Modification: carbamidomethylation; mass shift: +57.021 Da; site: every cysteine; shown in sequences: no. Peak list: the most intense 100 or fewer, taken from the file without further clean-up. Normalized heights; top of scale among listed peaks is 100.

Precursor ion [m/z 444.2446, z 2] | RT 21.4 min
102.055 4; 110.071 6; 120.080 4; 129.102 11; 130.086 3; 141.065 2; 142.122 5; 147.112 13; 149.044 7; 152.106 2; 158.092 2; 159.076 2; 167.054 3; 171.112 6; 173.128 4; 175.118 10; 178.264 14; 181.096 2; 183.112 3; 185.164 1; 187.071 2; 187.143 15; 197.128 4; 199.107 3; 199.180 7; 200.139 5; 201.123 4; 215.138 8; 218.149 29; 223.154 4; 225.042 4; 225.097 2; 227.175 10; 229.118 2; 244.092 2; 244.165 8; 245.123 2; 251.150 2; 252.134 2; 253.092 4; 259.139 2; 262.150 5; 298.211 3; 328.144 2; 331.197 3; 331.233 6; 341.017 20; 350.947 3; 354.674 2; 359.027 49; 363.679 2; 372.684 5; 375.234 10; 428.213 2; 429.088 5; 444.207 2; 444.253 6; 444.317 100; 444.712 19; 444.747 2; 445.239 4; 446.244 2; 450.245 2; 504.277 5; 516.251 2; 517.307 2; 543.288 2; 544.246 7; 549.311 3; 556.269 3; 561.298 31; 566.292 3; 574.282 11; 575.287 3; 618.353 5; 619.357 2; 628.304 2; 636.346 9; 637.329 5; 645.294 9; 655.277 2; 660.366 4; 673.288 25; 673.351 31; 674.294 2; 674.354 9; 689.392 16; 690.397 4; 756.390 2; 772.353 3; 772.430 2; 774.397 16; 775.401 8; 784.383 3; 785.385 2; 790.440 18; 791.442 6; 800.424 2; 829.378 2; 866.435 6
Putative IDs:
- LTVENSPK, confident, 99%
Chemical formula: C38H66N10O14
Backbone bonds with an ion: 6 of 7
Order taken from the database: E4-N5
Ion assignments: 673.351 [y6+] | 774.397 [y7+] | 187.143 [a2+] | 147.112 [y1+] | 129.102 [y1-H2O+] | 574.282 [y5+] | 674.354 [y6+ iso1] | 244.165 [y2+] | 775.401 [y7+ iso1] | 215.138 [b2+] | 197.128 [b2-H2O+] | 102.055 [imm E] | 556.269 [y5-H2O+] | 331.197 [y3+] | 130.086 [y1-NH3+] | 575.287 [y5+ iso1] | 444.207 [TVEN internal] | 428.213 [y4-NH3+] | 756.390 [y7-H2O+]
Apparently also in the isolation window: GGSRGEEVGELSR [z=3] - 175.118 [y1+] | 262.150 [y2+] | 375.234 [y3+] | 504.277 [y4+] | 544.246 [b6+] | 561.298 [y5+] | 660.366 [y6+] | 673.288 [b7+] | 772.353 [b8+] | 829.378 [b9+]

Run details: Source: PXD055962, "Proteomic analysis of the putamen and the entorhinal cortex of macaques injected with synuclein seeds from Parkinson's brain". The digestion used trypsin. The peptide ions were fragmented by HCD; the mass spectrometer was Orbitrap Fusion Lumos.